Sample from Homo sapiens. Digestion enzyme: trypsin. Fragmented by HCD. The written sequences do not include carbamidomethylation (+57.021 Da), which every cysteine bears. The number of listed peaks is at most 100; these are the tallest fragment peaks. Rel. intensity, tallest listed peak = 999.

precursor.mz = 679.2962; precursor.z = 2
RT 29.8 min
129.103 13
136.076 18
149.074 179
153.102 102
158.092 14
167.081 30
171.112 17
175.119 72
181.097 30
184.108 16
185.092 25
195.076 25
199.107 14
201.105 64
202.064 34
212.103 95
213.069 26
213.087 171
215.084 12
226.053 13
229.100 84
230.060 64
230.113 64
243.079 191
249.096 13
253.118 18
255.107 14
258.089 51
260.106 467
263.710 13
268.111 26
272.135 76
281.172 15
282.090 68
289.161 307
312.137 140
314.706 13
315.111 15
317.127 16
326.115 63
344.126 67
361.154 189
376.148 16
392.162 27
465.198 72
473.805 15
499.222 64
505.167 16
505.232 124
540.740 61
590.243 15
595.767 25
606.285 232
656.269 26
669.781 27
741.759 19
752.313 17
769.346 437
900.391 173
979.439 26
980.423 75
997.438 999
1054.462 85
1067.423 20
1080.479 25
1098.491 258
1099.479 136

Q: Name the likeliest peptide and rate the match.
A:
  MQTPMYTSENR (99%)

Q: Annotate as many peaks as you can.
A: 136.076 [Imm-Y] | 158.092 [y1-NH3] | 171.112 [TP-CO internal] | 175.119 [y1] | 181.097 [TP-H2O internal] | 199.107 [TP internal] | 201.105 [PM-CO internal] | 212.103 [QT-H2O internal] | 229.100 [PM internal] | 230.113 [QT internal] | 243.079 [b2-NH3] | 260.106 [b2] | 272.135 [y2-NH3] | 289.161 [y2] | 344.126 [b3-NH3] | 361.154 [b3] | 392.162 [PMY internal] | 499.222 [y8++] | 505.232 [y4] | 540.740 [y9-H2O++] | 606.285 [y5] | 752.313 [b6] | 769.346 [y6] | 900.391 [y7] | 979.439 [y8-H2O] | 980.423 [y8-NH3] | 997.438 [y8] | 1080.479 [y9-H2O] | 1098.491 [y9]